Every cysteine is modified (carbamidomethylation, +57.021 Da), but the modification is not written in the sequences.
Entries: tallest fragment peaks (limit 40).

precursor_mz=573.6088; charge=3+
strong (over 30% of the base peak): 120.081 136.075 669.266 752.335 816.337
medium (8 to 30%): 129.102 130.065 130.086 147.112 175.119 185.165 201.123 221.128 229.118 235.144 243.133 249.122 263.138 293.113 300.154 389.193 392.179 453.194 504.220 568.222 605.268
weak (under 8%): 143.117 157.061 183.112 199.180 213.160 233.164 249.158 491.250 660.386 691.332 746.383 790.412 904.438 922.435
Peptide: VYEVLEGIFTDMM(+15.99)R
ID confidence: 0.50
Other candidates: VYEVLEGIFTDM(+15.99)MR, 0.45
Observed mass: 1717.805 Da
Marked peaks, taking the likeliest candidate:
- imm F, 120.081
- imm Y, 136.075
- y1, 175.119
- VL-CO internal, 185.165
- EV-CO internal, 201.123
- VL internal, 213.160
- FT-CO internal, 221.128
- EV internal, 229.118
- a2, 235.144
- LE internal, 243.133
- FT internal, 249.122
- b2, 263.138
- YE internal, 293.113
- LEG internal, 300.154
- y3-CH4SO, 389.193
- b3, 392.179
- y3, 453.194
- b4, 491.250
- y4-CH4SO, 504.220
- y4, 568.222
- y5-CH4SO, 605.268
- y5, 669.266
- y6-CH4SO, 752.335
- y6, 816.337

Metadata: The biological material was derived from Nasonia vitripennis. Cleaved with trypsin. The mass spectrometer was Q Exactive HF.